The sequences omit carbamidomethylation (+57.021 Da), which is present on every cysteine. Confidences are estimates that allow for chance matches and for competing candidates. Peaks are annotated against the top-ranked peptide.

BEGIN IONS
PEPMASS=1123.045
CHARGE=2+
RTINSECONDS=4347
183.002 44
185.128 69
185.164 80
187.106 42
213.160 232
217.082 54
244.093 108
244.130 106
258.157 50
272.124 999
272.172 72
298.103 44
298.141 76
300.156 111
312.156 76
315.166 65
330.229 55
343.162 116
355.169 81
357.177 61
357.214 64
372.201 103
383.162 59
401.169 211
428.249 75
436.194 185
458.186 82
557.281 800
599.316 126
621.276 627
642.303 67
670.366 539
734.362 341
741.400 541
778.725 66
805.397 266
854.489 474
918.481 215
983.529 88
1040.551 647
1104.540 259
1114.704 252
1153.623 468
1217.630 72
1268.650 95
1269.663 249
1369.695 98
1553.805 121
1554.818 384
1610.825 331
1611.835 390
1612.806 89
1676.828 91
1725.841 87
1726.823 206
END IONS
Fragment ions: y3 +NM(+15.99)R (436.194); y5 +GQ (621.276); y6 +L (734.362); y7 +A (805.397); y8 +L (918.481); y10 +GE (1104.540); y11 +L (1217.630); b3 +GDV (272.124); y2-CH4SO (258.157); y3-CH4SO (372.201); y5-CH4SO (557.281); y6-CH4SO (670.366); y7-CH4SO (741.400); y9-CH4SO (983.529); y10-CH4SO (1040.551); y11-CH4SO (1153.623); y12-CH4SO (1268.650); y13-CH4SO (1369.695); y17-CH4SO (1725.841); a3 (244.130); int(ADG) (244.093); int(LAD) (300.156); int(GPST) (343.162); int(LADG) (357.177); int(PSTD) (401.169)
Proposed sequence: GDVLADGPSTDLGELALGQNM(+15.99)R, 90%
Share of listed intensity explained: 64%; Precursor neutral mass: 2244.075 Da; Residues the ladder does not order: G1-V3, L4-D11, G13-E14, G18-Q19, N20-R22

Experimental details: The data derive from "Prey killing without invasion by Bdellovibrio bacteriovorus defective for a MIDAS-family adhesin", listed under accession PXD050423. Sample conditions: organism: Escherichia coli prey with Bdellovibrio bacteriovorus predator; strain: B. bacteriovorus HD100 Δbd0875 on E. coli S17-1; material: empty bdelloplasts enriched by Percoll gradient; genotype: predator deletion of bd0875 (MIDAS adhesin). Cleaved with trypsin. The fragmentation method was HCD, and the measurements were made on Q Exactive.